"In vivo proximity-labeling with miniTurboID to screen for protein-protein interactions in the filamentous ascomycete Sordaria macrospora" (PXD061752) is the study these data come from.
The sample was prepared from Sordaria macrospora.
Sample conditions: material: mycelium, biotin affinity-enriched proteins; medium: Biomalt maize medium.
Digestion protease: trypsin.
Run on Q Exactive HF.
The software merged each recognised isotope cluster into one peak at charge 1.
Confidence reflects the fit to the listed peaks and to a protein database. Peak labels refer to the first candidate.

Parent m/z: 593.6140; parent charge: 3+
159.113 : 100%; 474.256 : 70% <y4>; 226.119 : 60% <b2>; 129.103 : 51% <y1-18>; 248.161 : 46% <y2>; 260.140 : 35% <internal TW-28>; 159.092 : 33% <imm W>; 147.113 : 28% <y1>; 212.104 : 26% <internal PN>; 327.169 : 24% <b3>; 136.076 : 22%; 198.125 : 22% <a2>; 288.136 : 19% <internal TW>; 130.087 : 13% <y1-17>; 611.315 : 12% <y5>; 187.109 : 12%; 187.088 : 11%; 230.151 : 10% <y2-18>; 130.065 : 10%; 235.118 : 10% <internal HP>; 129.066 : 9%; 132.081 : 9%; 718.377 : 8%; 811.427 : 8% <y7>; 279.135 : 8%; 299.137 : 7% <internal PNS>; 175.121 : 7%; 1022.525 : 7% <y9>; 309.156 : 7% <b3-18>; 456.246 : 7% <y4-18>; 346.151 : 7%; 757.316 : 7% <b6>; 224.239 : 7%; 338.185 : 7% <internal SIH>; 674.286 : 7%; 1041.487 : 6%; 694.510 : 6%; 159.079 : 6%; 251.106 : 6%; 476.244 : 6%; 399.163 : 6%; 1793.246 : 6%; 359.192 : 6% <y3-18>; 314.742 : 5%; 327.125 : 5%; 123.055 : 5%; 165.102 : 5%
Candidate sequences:
- PQTWEDPNSIHPETK (99%)
PTMs: none; Formula: C78H115N21O27; Mass error: -3.9 ppm; Share of listed intensity explained: 65%; Bond coverage: 8 of 14; Organism: Sordaria macrospora; Specificity: one end was not made by the enzyme; Order not shown by the fragments: P1-Q2, W4-D6, P7-N8, S9-I10, P12-E13